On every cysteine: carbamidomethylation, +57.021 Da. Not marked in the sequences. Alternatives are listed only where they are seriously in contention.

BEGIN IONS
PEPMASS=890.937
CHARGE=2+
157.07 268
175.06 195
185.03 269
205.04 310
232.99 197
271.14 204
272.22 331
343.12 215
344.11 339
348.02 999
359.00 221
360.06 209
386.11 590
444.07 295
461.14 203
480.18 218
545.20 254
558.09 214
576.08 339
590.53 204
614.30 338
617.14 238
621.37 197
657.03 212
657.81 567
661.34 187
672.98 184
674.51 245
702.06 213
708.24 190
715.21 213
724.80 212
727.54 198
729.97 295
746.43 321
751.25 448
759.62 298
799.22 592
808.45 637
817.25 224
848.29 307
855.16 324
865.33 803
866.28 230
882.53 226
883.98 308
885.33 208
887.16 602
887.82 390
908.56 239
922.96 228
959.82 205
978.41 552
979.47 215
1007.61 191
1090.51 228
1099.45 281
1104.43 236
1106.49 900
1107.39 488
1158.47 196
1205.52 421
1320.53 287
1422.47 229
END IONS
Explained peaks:
- b3, 348.02
- y9, 1106.49
- y7, 865.33
- y3, 386.11
- y8, 978.41
- y9 isotope, 1107.39
- y6, 751.25
- y10, 1205.52
- b5, 576.08
- y5, 614.30
- y2, 272.22
- a2, 205.04
- b4-NH3, 444.07
- y11, 1320.53
- y1-H2O, 157.07
- y7 isotope, 866.28
- y8 isotope, 979.47
- b5-H2O, 558.09
- b4, 461.14
- b2, 232.99
- y1, 175.06
Peptide call: TMDLDVQINHLDNPR
Posterior probability: 99%
Mods: none | Formula: C74H121N23O26S | Bonds covered: 12 of 14 | Source protein: UDP-sulfoquinovose synthase (Tery_0398, Q119G0) | Residues: 317-331 | Measured neutral mass: 1779.859 Da | Order not shown by the fragments: T1-M2, L11-D12

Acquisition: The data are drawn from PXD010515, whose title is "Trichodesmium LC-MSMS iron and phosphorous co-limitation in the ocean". The sample was obtained from Trichodesmium erythraeum IMS101. Conditions of this sample: strain: IMS101. Peptides were generated by digestion with trypsin. Instrument | Orbitrap Fusion. Fragment masses are of low resolution, good to about 0.5 m/z.